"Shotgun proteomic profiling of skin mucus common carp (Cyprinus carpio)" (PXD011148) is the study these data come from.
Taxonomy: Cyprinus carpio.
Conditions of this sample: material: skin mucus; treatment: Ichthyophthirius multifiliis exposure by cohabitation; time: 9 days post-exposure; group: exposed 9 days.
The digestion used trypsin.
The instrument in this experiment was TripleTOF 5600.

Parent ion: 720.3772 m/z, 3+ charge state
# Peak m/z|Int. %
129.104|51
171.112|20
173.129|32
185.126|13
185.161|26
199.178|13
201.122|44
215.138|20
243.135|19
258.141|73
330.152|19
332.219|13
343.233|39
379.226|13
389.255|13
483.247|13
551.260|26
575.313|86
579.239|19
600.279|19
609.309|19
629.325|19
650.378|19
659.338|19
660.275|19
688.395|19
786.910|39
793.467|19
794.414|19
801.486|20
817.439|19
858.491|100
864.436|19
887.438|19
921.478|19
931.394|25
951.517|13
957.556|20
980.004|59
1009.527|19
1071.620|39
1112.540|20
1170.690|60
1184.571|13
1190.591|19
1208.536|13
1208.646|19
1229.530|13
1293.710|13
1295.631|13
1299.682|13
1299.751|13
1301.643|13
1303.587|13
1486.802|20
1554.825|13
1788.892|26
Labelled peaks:
- y4, 389.255
- y6 +GE, 575.313
- y7 +L, 688.395
- y8 +I, 801.486
- y9 +G, 858.491
- y10 +V, 957.556
- y11 +N, 1071.620
- y12 +V, 1170.690
- y13 +E, 1299.751
- y13 2+, 650.378
- y16 2+ +SGE, 786.910
- y18 +SE, 1788.892
- y20 2+ +GL, 980.004
- b2 +SL, 201.122
- b3 +G, 258.141
- b13, 1301.643
- y16-H2O, 1554.825
- a2, 173.129
- LG internal, 171.112
Suggested sequence: SLGLSESGEEVNVGILGEGGKK
Chance of being right: 99%
Alternative assignments: nothing close
Modified residues: none
Chemical formula: C91H155N25O35
Monoisotopic mass: 2158.1117 Da